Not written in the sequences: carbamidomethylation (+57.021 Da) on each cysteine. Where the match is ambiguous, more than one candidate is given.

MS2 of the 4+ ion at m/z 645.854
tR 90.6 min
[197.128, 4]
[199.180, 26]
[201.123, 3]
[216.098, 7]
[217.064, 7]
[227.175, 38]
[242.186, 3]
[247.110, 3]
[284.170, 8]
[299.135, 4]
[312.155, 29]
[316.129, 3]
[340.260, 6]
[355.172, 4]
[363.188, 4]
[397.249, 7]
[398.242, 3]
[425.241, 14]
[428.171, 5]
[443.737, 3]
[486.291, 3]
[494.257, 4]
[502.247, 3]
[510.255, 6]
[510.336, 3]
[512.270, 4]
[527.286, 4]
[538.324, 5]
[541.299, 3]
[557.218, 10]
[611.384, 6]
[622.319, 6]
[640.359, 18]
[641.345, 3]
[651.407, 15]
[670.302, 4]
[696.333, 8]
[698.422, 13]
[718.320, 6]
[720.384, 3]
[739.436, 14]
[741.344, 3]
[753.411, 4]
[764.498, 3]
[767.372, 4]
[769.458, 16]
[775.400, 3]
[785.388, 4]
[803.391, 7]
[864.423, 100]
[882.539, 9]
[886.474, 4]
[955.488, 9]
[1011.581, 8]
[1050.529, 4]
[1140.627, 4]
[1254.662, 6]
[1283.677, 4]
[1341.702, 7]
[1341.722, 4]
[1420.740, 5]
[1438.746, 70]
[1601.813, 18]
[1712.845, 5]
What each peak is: y13 1438.746; b2 227.175; PVD internal 312.155; a2 199.180; y14 1601.813; y7 769.458; b6 651.407; IPVD internal 425.241; y6 698.422; PSNEE internal 557.218; y8 882.539; y9 1011.581; y2 284.170; y3 397.249; SQ internal 216.098; y12 1341.702; y11 1254.662; b3 340.260; y5 611.384; y13-18 1420.740; y15-17 1712.845; PSNEEL internal 670.302; y10 1140.627; PVDLS internal 512.270; PV internal 197.128; PSN internal 299.135; LK internal 242.186; y4 510.336; b7 764.498; precursor-18^4 641.345; LS internal 201.123
Matches:
  ILIPVDLSQYPSNEELASTLLKH, almost certain, 99%
Molecular formula: C117H190N28O37 | Theoretical neutral mass: 2579.3847 Da | Explained intensity: 57% | Bonds covered: 17 of 22 | Protein: ATP citrate synthase (acl2, A0A8S8ZNP2) | Residues: 171-193 | Taxon: Sordaria macrospora | Neutral mass: 2579.387 Da | Specificity: one end was not made by the enzyme

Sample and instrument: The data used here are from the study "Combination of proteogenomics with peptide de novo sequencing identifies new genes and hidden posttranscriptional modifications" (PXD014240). Organism(s): Sordaria macrospora. Sample details: strain: R19027 (wild type); genotype: wild type; genome: PRJNA391581; material: mycelium; time: 7 days; medium: BMM liquid medium; method: trypsin digestion, pH 8. The digesting enzyme was trypsin.